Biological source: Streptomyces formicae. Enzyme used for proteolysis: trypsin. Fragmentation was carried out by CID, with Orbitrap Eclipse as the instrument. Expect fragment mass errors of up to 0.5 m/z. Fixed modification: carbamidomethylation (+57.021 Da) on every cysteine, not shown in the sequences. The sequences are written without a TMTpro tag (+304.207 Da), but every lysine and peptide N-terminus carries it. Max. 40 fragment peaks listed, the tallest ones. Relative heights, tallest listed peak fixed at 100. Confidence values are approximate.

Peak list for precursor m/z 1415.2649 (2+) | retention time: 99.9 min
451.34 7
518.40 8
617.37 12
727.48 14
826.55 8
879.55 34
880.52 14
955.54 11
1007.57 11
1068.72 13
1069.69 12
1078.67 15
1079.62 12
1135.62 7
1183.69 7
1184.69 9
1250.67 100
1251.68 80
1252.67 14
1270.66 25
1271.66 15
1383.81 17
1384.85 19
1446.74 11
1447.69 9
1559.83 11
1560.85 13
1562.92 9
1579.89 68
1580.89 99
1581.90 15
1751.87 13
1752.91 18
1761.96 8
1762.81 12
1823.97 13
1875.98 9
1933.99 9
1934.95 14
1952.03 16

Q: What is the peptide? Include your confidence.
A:
  NVVFDQAGDPVLSDIEVFEK | confident

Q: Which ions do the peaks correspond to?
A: 451.34 (y1); 518.40 (b2); 617.37 (b3); 727.48 (y3); 826.55 (y4); 879.55 (b5); 880.52 (b5+i); 955.54 (y5); 1007.57 (b6); 1068.72 (y6); 1078.67 (b7); 1079.62 (b7+i); 1135.62 (b8); 1183.69 (y7); 1250.67 (b9); 1251.68 (b9+i); 1270.66 (y8); 1271.66 (y8+i); 1383.81 (y9); 1446.74 (b11); 1447.69 (b11+i); 1559.83 (b12); 1560.85 (b12+i); 1562.92 (y11-NH3); 1579.89 (y11); 1751.87 (y13); 1761.96 (b14); 1933.99 (y15-NH3)